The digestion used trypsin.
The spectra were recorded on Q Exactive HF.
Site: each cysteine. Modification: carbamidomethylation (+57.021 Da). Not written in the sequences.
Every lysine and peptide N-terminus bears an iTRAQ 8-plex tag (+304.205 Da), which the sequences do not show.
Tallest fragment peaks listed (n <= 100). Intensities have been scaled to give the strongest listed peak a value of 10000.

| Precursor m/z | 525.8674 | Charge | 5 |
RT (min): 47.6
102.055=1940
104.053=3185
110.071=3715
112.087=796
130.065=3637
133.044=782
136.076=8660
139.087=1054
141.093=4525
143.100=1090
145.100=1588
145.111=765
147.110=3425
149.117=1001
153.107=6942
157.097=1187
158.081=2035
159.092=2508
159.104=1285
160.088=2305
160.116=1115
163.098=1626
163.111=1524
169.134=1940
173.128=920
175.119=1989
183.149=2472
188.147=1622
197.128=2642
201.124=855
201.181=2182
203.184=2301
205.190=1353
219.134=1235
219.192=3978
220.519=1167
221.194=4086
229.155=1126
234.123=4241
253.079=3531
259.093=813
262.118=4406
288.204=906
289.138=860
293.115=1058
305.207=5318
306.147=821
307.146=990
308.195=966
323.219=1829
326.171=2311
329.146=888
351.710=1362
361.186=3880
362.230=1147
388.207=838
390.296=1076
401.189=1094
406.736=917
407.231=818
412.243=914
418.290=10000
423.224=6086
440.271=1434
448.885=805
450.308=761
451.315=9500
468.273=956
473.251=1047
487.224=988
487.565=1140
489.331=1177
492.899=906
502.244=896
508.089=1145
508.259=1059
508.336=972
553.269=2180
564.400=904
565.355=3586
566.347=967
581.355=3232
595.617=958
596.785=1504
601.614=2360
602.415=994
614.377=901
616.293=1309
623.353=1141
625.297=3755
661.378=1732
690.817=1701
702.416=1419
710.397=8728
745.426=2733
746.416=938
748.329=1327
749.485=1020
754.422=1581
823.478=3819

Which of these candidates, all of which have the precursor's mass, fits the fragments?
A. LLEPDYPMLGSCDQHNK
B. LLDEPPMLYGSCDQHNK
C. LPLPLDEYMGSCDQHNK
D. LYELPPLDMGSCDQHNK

D. Compare the matched b and y ions: 9 for A, 9 for B, 10 for C and 15 for D.

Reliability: secure, 99%
What each peak is: 451.315 = y1; 565.355 = y2; 702.416 = y3; 351.710 = y3^2; 473.251 = y5^2; 553.269 = y6^2; 596.785 = y7^2; 625.297 = y8^2; 690.817 = y9^2; 748.329 = y10^2; 601.614 = y13^3; 418.290 = b1; 581.355 = b2; 710.397 = b3; 823.478 = b4; 407.231 = y4-17^2; 616.293 = y8-18^2; 390.296 = a1; 308.195 = int LPP; 326.171 = int PLD; 423.224 = int PPLD; 102.055 = immonium E; 104.053 = immonium M; 110.071 = immonium H; 133.044 = immonium C(cam); 136.076 = immonium Y; 305.207 = intact tag